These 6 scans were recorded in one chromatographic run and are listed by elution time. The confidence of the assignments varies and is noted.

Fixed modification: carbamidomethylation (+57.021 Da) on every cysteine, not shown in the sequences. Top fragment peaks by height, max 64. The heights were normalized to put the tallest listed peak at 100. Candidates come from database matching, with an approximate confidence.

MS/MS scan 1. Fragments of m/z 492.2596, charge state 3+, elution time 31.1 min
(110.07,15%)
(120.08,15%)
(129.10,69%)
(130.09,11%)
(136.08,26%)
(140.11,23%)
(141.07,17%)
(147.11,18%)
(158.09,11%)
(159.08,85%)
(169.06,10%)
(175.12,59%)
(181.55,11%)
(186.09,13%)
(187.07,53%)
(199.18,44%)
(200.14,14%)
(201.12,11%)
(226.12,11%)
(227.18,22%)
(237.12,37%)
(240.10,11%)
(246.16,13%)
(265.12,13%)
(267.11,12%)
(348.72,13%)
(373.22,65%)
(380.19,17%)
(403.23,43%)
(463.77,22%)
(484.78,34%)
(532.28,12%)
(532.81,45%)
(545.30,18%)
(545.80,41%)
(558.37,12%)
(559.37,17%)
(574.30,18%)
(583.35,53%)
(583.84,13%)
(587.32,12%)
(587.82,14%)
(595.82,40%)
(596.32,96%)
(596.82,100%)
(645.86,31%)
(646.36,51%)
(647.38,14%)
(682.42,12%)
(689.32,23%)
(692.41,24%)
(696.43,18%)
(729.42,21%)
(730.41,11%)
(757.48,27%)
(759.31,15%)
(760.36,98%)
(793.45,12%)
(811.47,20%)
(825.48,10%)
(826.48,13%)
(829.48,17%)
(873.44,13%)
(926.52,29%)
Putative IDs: {"DAVTYTEHAK[Propionyl]RK": 0.30}
Identified fragments:
(110.07,15%) (H immonium)
(120.08,15%) (?)
(129.10,69%) (y(1)-H2O)
(130.09,11%) (y(1)-NH3)
(136.08,26%) (Y immonium)
(140.11,23%) (?)
(141.07,17%) (?)
(147.11,18%) (y(1))
(158.09,11%) (?)
(159.08,85%) (a(2))
(169.06,10%) (b(2)-H2O)
(175.12,59%) (?)
(181.55,11%) (?)
(186.09,13%) (?)
(187.07,53%) (b(2))
(199.18,44%) (?)
(200.14,14%) (?)
(201.12,11%) (?)
(226.12,11%) (?)
(227.18,22%) (?)
(237.12,37%) (?)
(240.10,11%) (?)
(246.16,13%) (?)
(265.12,13%) (?)
(267.11,12%) (?)
(348.72,13%) (?)
(373.22,65%) (?)
(380.19,17%) (?)
(403.23,43%) (?)
(463.77,22%) (?)
(484.78,34%) (?)
(532.28,12%) (?)
(532.81,45%) (?)
(545.30,18%) (?)
(545.80,41%) (?)
(558.37,12%) (y(4))
(559.37,17%) (?)
(574.30,18%) (?)
(583.35,53%) (?)
(583.84,13%) (?)
(587.32,12%) (?)
(587.82,14%) (?)
(595.82,40%) (?)
(596.32,96%) (?)
(596.82,100%) (?)
(645.86,31%) (?)
(646.36,51%) (?)
(647.38,14%) (?)
(682.42,12%) (?)
(689.32,23%) (?)
(692.41,24%) (?)
(696.43,18%) (?)
(729.42,21%) (?)
(730.41,11%) (?)
(757.48,27%) (?)
(759.31,15%) (?)
(760.36,98%) (?)
(793.45,12%) (?)
(811.47,20%) (?)
(825.48,10%) (?)
(826.48,13%) (?)
(829.48,17%) (?)
(873.44,13%) (?)
(926.52,29%) (?)

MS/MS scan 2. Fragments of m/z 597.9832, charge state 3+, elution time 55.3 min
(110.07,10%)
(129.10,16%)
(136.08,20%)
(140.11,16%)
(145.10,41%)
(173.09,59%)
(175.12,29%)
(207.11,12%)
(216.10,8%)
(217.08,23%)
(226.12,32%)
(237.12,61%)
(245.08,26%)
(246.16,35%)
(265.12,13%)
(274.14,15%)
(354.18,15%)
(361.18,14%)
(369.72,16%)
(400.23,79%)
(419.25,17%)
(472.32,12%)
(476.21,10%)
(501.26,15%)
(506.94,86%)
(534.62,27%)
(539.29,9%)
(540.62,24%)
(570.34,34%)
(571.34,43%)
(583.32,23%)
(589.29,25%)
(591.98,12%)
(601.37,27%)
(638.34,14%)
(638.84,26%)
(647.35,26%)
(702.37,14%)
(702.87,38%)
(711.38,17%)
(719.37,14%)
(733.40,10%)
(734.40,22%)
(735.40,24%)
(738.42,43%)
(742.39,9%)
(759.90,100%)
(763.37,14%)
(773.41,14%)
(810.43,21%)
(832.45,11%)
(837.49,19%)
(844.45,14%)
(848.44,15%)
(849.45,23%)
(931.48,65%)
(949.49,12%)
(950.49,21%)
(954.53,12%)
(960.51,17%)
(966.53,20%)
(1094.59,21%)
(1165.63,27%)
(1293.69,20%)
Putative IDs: {"TATPQQAQEVHEK[Propionyl]LR": 0.85}
Identified fragments:
(110.07,10%) (H immonium)
(129.10,16%) (?)
(136.08,20%) (?)
(140.11,16%) (?)
(145.10,41%) (a(2))
(173.09,59%) (b(2))
(175.12,29%) (y(1))
(207.11,12%) (?)
(216.10,8%) (?)
(217.08,23%) (?)
(226.12,32%) (internal-PQ)
(237.12,61%) (?)
(245.08,26%) (?)
(246.16,35%) (?)
(265.12,13%) (?)
(274.14,15%) (b(3))
(354.18,15%) (internal-PQQ)
(361.18,14%) (?)
(369.72,16%) (y(5)++)
(400.23,79%) (?)
(419.25,17%) (y(6)++)
(472.32,12%) (y(3))
(476.21,10%) (?)
(501.26,15%) (?)
(506.94,86%) (y(12)+++)
(534.62,27%) (?)
(539.29,9%) (y(8)-NH3++)
(540.62,24%) (y(13)+++)
(570.34,34%) (?)
(571.34,43%) (?)
(583.32,23%) (y(9)++)
(589.29,25%) (?)
(591.98,12%) (parent-H2O+++)
(601.37,27%) (y(4))
(638.34,14%) (y(10)-H2O++)
(638.84,26%) (y(10)-NH3++)
(647.35,26%) (y(10)++)
(702.37,14%) (y(11)-H2O++)
(702.87,38%) (y(11)-NH3++)
(711.38,17%) (y(11)++)
(719.37,14%) (?)
(733.40,10%) (?)
(734.40,22%) (?)
(735.40,24%) (?)
(738.42,43%) (y(5))
(742.39,9%) (?)
(759.90,100%) (y(12)++)
(763.37,14%) (?)
(773.41,14%) (?)
(810.43,21%) (y(13)++)
(832.45,11%) (?)
(837.49,19%) (y(6))
(844.45,14%) (?)
(848.44,15%) (?)
(849.45,23%) (?)
(931.48,65%) (?)
(949.49,12%) (?)
(950.49,21%) (?)
(954.53,12%) (?)
(960.51,17%) (?)
(966.53,20%) (y(7))
(1094.59,21%) (y(8))
(1165.63,27%) (y(9))
(1293.69,20%) (y(10))

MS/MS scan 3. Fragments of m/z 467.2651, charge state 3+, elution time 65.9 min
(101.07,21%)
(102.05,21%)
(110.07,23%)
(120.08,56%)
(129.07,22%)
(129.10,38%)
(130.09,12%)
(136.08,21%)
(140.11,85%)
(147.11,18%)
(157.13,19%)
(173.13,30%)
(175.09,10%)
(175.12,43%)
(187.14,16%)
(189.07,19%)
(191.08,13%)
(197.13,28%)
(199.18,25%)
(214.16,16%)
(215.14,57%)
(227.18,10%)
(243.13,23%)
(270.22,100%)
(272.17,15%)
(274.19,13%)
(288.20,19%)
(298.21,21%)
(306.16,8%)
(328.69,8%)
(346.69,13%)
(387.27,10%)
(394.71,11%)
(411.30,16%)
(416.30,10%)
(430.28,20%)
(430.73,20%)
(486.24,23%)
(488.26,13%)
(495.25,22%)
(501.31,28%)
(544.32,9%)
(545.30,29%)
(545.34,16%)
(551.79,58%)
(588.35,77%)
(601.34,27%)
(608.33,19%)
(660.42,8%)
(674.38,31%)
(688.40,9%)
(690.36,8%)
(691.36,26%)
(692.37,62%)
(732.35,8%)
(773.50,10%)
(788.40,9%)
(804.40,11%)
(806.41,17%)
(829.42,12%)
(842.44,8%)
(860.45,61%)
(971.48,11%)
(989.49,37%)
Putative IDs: {"K[Propionyl]LLEGEEERLK": 0.90}
Identified fragments:
(101.07,21%) (?)
(102.05,21%) (E immonium)
(110.07,23%) (?)
(120.08,56%) (?)
(129.07,22%) (?)
(129.10,38%) (y(1)-H2O)
(130.09,12%) (y(1)-NH3)
(136.08,21%) (?)
(140.11,85%) (?)
(147.11,18%) (y(1))
(157.13,19%) (a(1))
(173.13,30%) (?)
(175.09,10%) (?)
(175.12,43%) (?)
(187.14,16%) (?)
(189.07,19%) (?)
(191.08,13%) (?)
(197.13,28%) (?)
(199.18,25%) (?)
(214.16,16%) (?)
(215.14,57%) (?)
(227.18,10%) (?)
(243.13,23%) (?)
(270.22,100%) (a(2))
(272.17,15%) (?)
(274.19,13%) (?)
(288.20,19%) (?)
(298.21,21%) (b(2))
(306.16,8%) (?)
(328.69,8%) (y(5)-H2O++)
(346.69,13%) (?)
(387.27,10%) (?)
(394.71,11%) (?)
(411.30,16%) (b(3))
(416.30,10%) (y(3))
(430.28,20%) (?)
(430.73,20%) (y(7)++)
(486.24,23%) (y(8)-H2O++)
(488.26,13%) (?)
(495.25,22%) (y(8)++)
(501.31,28%) (?)
(544.32,9%) (?)
(545.30,29%) (?)
(545.34,16%) (y(4))
(551.79,58%) (y(9)++)
(588.35,77%) (?)
(601.34,27%) (?)
(608.33,19%) (y(10)++)
(660.42,8%) (?)
(674.38,31%) (y(5))
(688.40,9%) (?)
(690.36,8%) (?)
(691.36,26%) (?)
(692.37,62%) (?)
(732.35,8%) (?)
(773.50,10%) (?)
(788.40,9%) (?)
(804.40,11%) (?)
(806.41,17%) (?)
(829.42,12%) (?)
(842.44,8%) (y(7)-H2O)
(860.45,61%) (y(7))
(971.48,11%) (y(8)-H2O)
(989.49,37%) (y(8))

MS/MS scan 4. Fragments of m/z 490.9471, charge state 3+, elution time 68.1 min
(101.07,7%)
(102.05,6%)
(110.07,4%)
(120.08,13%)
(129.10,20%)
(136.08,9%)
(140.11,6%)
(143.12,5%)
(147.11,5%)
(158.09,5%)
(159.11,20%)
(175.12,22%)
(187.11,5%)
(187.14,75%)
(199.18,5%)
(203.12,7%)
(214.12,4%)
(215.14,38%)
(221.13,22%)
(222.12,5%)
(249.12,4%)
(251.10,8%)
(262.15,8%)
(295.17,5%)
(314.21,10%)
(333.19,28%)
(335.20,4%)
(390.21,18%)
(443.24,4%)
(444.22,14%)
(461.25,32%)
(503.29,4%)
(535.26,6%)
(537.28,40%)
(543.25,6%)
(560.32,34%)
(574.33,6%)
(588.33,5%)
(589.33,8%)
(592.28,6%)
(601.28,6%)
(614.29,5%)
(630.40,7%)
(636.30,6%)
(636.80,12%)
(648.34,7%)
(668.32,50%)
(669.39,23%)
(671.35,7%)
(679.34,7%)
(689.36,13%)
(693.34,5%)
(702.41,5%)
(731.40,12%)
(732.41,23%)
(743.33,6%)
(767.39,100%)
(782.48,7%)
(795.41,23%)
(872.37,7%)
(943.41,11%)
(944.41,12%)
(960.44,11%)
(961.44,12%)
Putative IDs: {"KLQK[Propionyl]DLEGLSQR": 0.80, "K[Propionyl]LQKDLEGLSQR": 0.10}
These differ only in where the modification sits.
Identified fragments for the first candidate:
(101.07,7%) (Q immonium)
(102.05,6%) (E immonium)
(110.07,4%) (?)
(120.08,13%) (?)
(129.10,20%) (?)
(136.08,9%) (?)
(140.11,6%) (?)
(143.12,5%) (?)
(147.11,5%) (?)
(158.09,5%) (y(1)-NH3)
(159.11,20%) (?)
(175.12,22%) (y(1))
(187.11,5%) (?)
(187.14,75%) (?)
(199.18,5%) (?)
(203.12,7%) (?)
(214.12,4%) (?)
(215.14,38%) (?)
(221.13,22%) (?)
(222.12,5%) (?)
(249.12,4%) (?)
(251.10,8%) (?)
(262.15,8%) (?)
(295.17,5%) (?)
(314.21,10%) (?)
(333.19,28%) (?)
(335.20,4%) (b(5)++)
(390.21,18%) (y(3))
(443.24,4%) (?)
(444.22,14%) (?)
(461.25,32%) (?)
(503.29,4%) (y(4))
(535.26,6%) (?)
(537.28,40%) (?)
(543.25,6%) (?)
(560.32,34%) (y(5))
(574.33,6%) (?)
(588.33,5%) (?)
(589.33,8%) (?)
(592.28,6%) (?)
(601.28,6%) (?)
(614.29,5%) (?)
(630.40,7%) (?)
(636.30,6%) (?)
(636.80,12%) (?)
(648.34,7%) (?)
(668.32,50%) (?)
(669.39,23%) (b(5))
(671.35,7%) (y(6)-H2O)
(679.34,7%) (?)
(689.36,13%) (y(6))
(693.34,5%) (?)
(702.41,5%) (?)
(731.40,12%) (?)
(732.41,23%) (?)
(743.33,6%) (?)
(767.39,100%) (?)
(782.48,7%) (b(6))
(795.41,23%) (?)
(872.37,7%) (?)
(943.41,11%) (?)
(944.41,12%) (?)
(960.44,11%) (?)
(961.44,12%) (?)

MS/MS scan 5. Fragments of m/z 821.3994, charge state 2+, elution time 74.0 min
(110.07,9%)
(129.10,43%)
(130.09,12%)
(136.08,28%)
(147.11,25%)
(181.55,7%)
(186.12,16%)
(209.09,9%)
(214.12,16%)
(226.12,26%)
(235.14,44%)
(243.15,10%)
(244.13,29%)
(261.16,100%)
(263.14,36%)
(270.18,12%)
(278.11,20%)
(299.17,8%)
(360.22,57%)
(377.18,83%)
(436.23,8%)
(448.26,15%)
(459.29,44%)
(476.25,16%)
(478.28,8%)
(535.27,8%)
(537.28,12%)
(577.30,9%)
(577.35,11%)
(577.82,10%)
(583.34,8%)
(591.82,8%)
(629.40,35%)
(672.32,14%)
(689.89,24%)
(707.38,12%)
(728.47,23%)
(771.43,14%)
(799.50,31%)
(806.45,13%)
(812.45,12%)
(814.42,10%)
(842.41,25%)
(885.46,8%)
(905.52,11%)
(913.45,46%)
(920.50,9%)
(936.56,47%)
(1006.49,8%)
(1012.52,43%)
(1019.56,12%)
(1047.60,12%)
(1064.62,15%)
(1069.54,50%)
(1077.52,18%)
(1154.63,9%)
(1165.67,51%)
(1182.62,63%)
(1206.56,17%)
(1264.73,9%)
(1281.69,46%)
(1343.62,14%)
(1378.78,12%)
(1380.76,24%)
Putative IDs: {"NK[Propionyl]HEAMITDLEER": 0.40}
Identified fragments:
(110.07,9%) (H immonium)
(129.10,43%) (?)
(130.09,12%) (?)
(136.08,28%) (?)
(147.11,25%) (?)
(181.55,7%) (?)
(186.12,16%) (?)
(209.09,9%) (?)
(214.12,16%) (?)
(226.12,26%) (?)
(235.14,44%) (?)
(243.15,10%) (?)
(244.13,29%) (?)
(261.16,100%) (?)
(263.14,36%) (?)
(270.18,12%) (?)
(278.11,20%) (?)
(299.17,8%) (b(2))
(360.22,57%) (?)
(377.18,83%) (?)
(436.23,8%) (b(3))
(448.26,15%) (?)
(459.29,44%) (?)
(476.25,16%) (?)
(478.28,8%) (?)
(535.27,8%) (?)
(537.28,12%) (?)
(577.30,9%) (?)
(577.35,11%) (?)
(577.82,10%) (?)
(583.34,8%) (?)
(591.82,8%) (?)
(629.40,35%) (?)
(672.32,14%) (y(11)++)
(689.89,24%) (?)
(707.38,12%) (?)
(728.47,23%) (?)
(771.43,14%) (?)
(799.50,31%) (?)
(806.45,13%) (?)
(812.45,12%) (?)
(814.42,10%) (?)
(842.41,25%) (?)
(885.46,8%) (?)
(905.52,11%) (?)
(913.45,46%) (?)
(920.50,9%) (?)
(936.56,47%) (?)
(1006.49,8%) (y(8))
(1012.52,43%) (?)
(1019.56,12%) (?)
(1047.60,12%) (?)
(1064.62,15%) (?)
(1069.54,50%) (?)
(1077.52,18%) (y(9))
(1154.63,9%) (?)
(1165.67,51%) (?)
(1182.62,63%) (?)
(1206.56,17%) (y(10))
(1264.73,9%) (?)
(1281.69,46%) (?)
(1343.62,14%) (y(11))
(1378.78,12%) (?)
(1380.76,24%) (?)

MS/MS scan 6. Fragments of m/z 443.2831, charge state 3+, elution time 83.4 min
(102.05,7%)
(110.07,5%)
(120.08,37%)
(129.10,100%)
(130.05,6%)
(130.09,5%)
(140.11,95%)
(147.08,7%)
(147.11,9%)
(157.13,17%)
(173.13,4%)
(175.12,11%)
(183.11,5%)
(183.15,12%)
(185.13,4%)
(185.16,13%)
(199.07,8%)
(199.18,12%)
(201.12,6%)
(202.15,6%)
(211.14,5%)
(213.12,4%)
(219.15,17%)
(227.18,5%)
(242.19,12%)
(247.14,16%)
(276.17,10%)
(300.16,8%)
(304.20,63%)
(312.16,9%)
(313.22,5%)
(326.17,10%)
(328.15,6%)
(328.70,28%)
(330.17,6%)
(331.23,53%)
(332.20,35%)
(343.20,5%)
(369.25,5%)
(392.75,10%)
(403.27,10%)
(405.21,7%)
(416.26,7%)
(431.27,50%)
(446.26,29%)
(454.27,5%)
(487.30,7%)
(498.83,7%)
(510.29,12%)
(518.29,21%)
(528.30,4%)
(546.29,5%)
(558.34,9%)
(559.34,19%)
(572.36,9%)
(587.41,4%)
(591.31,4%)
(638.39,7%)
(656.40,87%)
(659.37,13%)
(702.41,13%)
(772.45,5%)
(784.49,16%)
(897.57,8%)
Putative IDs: {"K[Propionyl]FVIKPIDK[Propionyl]K": 0.80, "[Propionyl]-KFVIKPIDK[Propionyl]K": 0.10}
These differ only in where the modification sits.
Identified fragments for the first candidate:
(102.05,7%) (?)
(110.07,5%) (?)
(120.08,37%) (F immonium)
(129.10,100%) (y(1)-H2O)
(130.05,6%) (?)
(130.09,5%) (y(1)-NH3)
(140.11,95%) (?)
(147.08,7%) (?)
(147.11,9%) (y(1))
(157.13,17%) (a(1))
(173.13,4%) (?)
(175.12,11%) (?)
(183.11,5%) (?)
(183.15,12%) (internal-PI-CO)
(185.13,4%) (?)
(185.16,13%) (?)
(199.07,8%) (?)
(199.18,12%) (?)
(201.12,6%) (?)
(202.15,6%) (?)
(211.14,5%) (internal-PI)
(213.12,4%) (?)
(219.15,17%) (internal-FV-CO)
(227.18,5%) (?)
(242.19,12%) (internal-IK)
(247.14,16%) (internal-FV)
(276.17,10%) (?)
(300.16,8%) (internal-DK[Propionyl])
(304.20,63%) (a(2))
(312.16,9%) (?)
(313.22,5%) (y(2)-H2O)
(326.17,10%) (internal-PID)
(328.15,6%) (?)
(328.70,28%) (y(5)++)
(330.17,6%) (?)
(331.23,53%) (y(2))
(332.20,35%) (b(2))
(343.20,5%) (?)
(369.25,5%) (?)
(392.75,10%) (y(6)++)
(403.27,10%) (a(3))
(405.21,7%) (?)
(416.26,7%) (?)
(431.27,50%) (b(3))
(446.26,29%) (y(3))
(454.27,5%) (internal-KPID)
(487.30,7%) (?)
(498.83,7%) (y(8)++)
(510.29,12%) (internal-PIDK[Propionyl])
(518.29,21%) (?)
(528.30,4%) (?)
(546.29,5%) (?)
(558.34,9%) (?)
(559.34,19%) (y(4))
(572.36,9%) (y(9)++)
(587.41,4%) (?)
(591.31,4%) (?)
(638.39,7%) (y(5)-H2O)
(656.40,87%) (y(5))
(659.37,13%) (?)
(702.41,13%) (?)
(772.45,5%) (?)
(784.49,16%) (y(6))
(897.57,8%) (y(7))

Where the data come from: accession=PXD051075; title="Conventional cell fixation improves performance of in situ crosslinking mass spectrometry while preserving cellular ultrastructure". The study covers Escherichia coli and Homo sapiens. Conditions of this sample: strain: A549; material: cells; treatment: no fixation; dose: 1 mM labeling reagent; time: 30 min labeling; medium: Ham's F-12K with 10% FBS. Cleavage enzyme: trypsin. Which instrument and fragmentation? Orbitrap Eclipse and HCD.